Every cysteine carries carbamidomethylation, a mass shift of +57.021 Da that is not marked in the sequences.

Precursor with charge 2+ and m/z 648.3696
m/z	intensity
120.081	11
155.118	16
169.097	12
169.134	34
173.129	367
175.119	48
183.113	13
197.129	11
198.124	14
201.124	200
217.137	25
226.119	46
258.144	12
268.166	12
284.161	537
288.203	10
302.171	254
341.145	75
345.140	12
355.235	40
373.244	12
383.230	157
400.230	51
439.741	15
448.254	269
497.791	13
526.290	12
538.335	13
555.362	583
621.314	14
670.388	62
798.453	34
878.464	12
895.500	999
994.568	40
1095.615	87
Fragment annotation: 175.119 [y1] | 288.203 [y2] | 555.362 [y5] | 670.388 [y6] | 798.453 [y7] | 895.500 [y8] | 448.254 [y8^2+] | 994.568 [y9] | 497.791 [y9^2+] | 1095.615 [y10] | 201.124 [b2] | 302.171 [b3] | 538.335 [y5-NH3] | 439.741 [y8-NH3^2+] | 183.113 [b2-H2O] | 284.161 [b3-H2O] | 383.230 [b4-H2O] | 173.129 [a2] | 169.097 [int. PA] | 169.134 [int. VP-CO] | 197.129 [int. VP] | 198.124 [int. PQ-CO] | 226.119 [int. PQ] | 268.166 [int. PAV] | 341.145 [int. PQD]
Candidate peptides:
1. SITVPQDPAVLR (prob. 99%)
Modified residues: none
Error: +0.1 ppm
Backbone bonds with an ion: 8 of 11
Source protein: Tryptophan--tRNA ligase, mitochondrial (WARS2, Q9UGM6)
Species: Homo sapiens
Precursor neutral mass: 1294.725 Da
Order taken from the database: S1-I2, P8-V10

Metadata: Material from Homo sapiens was analysed. Method used for fragmentation: HCD.